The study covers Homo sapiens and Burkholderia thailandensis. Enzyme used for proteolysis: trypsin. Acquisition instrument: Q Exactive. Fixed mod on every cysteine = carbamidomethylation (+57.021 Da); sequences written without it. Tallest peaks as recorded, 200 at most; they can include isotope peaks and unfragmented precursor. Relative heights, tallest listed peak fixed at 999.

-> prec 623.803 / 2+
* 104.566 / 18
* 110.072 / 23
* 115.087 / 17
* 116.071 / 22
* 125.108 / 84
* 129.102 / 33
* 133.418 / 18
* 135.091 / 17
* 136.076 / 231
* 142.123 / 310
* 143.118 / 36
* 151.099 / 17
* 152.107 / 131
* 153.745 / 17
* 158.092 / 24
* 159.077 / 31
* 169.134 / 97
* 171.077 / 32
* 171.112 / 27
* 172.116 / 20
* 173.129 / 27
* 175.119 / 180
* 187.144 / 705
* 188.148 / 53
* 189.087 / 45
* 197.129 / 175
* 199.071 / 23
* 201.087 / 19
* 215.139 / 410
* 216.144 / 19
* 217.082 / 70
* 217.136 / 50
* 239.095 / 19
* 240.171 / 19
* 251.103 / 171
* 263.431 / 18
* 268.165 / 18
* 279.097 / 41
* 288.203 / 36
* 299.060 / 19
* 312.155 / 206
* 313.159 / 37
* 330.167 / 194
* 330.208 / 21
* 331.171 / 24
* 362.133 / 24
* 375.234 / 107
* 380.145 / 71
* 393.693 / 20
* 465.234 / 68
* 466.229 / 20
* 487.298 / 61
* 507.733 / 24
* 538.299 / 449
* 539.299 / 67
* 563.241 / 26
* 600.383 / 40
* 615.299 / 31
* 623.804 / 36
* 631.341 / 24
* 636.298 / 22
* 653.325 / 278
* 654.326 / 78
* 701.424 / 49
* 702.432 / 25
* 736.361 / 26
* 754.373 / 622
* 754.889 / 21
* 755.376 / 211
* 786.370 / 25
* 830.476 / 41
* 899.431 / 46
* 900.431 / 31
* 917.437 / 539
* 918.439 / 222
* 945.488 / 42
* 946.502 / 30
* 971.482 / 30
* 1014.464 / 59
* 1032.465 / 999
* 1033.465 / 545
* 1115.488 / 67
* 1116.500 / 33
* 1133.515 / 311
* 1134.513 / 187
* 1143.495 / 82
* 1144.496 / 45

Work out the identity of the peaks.
175.12 -> y1 +R, 288.20 -> y2 +L, 375.23 -> y3 +S, 538.30 -> y4 +Y, 653.33 -> y5 +D, 754.37 -> y6 +T, 917.44 -> y7 +Y, 1032.47 -> y8 +D, 1133.52 -> y9 +T, 215.14 -> b2 +LT, 330.17 -> b3 +D, 158.09 -> y1-NH3, 636.30 -> y5-NH3, 736.36 -> y6-H2O, 899.43 -> y7-H2O, 507.73 -> y8-H2O(2+), 197.13 -> b2-H2O, 312.16 -> b3-H2O, 187.14 -> a2, 623.80 -> parent(2+), 189.09 -> int TD-CO, 199.07 -> int TD-H2O, 217.08 -> int TD, 251.10 -> int YS, 279.10 -> int DY, 362.13 -> int TDY-H2O, 380.15 -> int TDY, 136.08 -> imm Y, 188.15 -> a2 isotope, 216.14 -> b2 isotope, 313.16 -> b3-H2O isotope, 331.17 -> b3 isotope, 539.30 -> y4 isotope, 654.33 -> y5 isotope, 755.38 -> y6 isotope, 900.43 -> y7-H2O isotope, 918.44 -> y7 isotope, 1033.47 -> y8 isotope, 1134.51 -> y9 isotope

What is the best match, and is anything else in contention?
* LTDYTDYSLR 99%

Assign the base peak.
m/z 1032.465, ion y8, the last 8 residues (DYTDYSLR), charge 1+.

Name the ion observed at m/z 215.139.
The ion b2 accounts for m/z 215.139: the first 2 residues (LT), charge 1+.

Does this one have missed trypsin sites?
None.